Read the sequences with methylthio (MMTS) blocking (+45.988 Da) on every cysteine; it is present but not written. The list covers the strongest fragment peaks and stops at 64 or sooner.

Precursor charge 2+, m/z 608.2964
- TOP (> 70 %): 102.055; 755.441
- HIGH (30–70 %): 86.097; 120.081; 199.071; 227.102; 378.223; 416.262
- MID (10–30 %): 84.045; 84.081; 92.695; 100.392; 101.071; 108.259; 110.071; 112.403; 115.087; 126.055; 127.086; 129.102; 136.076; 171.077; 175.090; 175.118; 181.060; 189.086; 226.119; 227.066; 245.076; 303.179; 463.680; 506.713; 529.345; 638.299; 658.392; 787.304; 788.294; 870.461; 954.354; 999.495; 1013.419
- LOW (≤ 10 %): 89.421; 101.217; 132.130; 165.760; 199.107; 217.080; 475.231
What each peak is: 175.118 (y1 +R), 303.179 (y2 +Q), 416.262 (y3 +L), 529.345 (y4 +L), 658.392 (y5 +E), 755.441 (y6 +P), 378.223 (y6++), 870.461 (y7 +D), 999.495 (y8 +E), 217.080 (b2 +ES), 199.071 (b2-H2O), 102.055 (a1), 189.086 (a2), 199.107 (int PE-CO), 227.066 (int ED-H2O), 227.102 (int PE), 245.076 (int ED), 84.045 (immonium E-H2O), 86.097 (immonium L/I), 101.071 (immonium Q)
Sequence: ESEDPELLQR
Confidence in the match: near certain
Other possibilities: nothing close
Mods: none; Monoisotopic mass: 1214.5779 Da; Matched intensity: 57%; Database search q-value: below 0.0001; Organism: Diaphorina citri; Measured neutral mass: 1214.578 Da; Residues the ladder does not order: E1-S2

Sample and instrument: The sample was sourced from Diaphorina citri. The proteins had been digested by trypsin. Run on Q Exactive.